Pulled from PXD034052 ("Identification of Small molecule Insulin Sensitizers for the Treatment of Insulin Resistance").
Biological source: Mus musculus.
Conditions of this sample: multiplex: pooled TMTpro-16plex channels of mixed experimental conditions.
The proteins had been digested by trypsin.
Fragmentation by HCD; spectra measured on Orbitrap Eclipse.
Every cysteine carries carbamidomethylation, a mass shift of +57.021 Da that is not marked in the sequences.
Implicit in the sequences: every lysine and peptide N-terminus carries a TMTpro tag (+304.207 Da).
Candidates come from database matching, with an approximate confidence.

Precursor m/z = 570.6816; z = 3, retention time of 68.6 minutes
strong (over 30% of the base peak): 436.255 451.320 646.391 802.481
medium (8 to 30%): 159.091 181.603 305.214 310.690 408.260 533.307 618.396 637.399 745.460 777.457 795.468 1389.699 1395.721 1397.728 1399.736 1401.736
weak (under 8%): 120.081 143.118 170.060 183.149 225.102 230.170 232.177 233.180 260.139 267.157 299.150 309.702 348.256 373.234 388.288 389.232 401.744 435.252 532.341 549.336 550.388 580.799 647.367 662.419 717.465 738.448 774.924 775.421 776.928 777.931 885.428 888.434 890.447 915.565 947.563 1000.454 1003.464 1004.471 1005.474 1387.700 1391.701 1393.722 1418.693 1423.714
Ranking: {"MPIVGLGTWK": "85%", "MPLVGLGTWK": "15%"}
The sequence fits with Ile and with Leu.
Monoisotopic mass: 1709.0195 Da; Error: +2.0 ppm; Intensity explained: 67%; Stretches of unproven order: none
Peak labels, taking the likeliest candidate:
159.091	W immonium
305.214	cleaved tag
310.690	y2-NH3^2+
389.232	y4-H2O^2+
408.260	a1
436.255	b1
451.320	y1
533.307	b2
618.396	a3
637.399	y2
646.391	b3
717.465	a4
738.448	y3
745.460	b4
777.457	y4-H2O
795.468	y4
802.481	b5
915.565	b6
947.563	y6-H2O